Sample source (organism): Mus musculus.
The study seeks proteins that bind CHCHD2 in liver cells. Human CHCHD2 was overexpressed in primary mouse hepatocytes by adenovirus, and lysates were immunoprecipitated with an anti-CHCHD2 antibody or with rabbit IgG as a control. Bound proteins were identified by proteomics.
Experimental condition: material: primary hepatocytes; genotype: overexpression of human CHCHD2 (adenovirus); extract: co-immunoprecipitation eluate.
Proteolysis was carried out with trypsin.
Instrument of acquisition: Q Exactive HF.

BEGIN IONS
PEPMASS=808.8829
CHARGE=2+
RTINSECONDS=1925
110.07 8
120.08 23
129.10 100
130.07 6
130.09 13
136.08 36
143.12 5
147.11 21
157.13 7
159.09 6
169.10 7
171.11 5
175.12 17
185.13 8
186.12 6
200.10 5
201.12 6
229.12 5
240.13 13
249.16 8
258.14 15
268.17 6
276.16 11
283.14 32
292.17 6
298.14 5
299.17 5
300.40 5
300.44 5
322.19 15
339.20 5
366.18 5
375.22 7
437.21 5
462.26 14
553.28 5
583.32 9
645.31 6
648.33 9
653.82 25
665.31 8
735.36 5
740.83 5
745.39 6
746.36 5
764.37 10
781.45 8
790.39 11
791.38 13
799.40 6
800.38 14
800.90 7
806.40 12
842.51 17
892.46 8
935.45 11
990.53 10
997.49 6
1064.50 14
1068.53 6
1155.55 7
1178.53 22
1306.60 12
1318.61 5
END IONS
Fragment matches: Imm-F = 120.08 | y1-H2O = 129.10 | y1-NH3 = 130.09 | Imm-Y = 136.08 | y1 = 147.11 | Imm-W = 159.09 | internal VE-CO = 201.12 | internal VE = 229.12 | y2-H2O = 258.14 | y2 = 276.16 | a2 = 283.14 | internal YK = 292.17 | y3 = 375.22 | y4 = 462.26 | b4 = 553.28 | y11-NH3++ = 645.31 | y5 = 648.33 | y11++ = 653.82 | y12++ = 735.36 | p-NH3++ = 800.38 | y7 = 806.40 | y8 = 935.45 | y9 = 1064.50 | y10 = 1178.53
ID: FYKNEEGTWSVEK (prob. 99%)
PTMs: none | Theoretical neutral mass: 1615.7518 Da | Precursor mass error: -0.4 ppm | Intensity explained: 58% | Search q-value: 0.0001 | Taxon: Mus musculus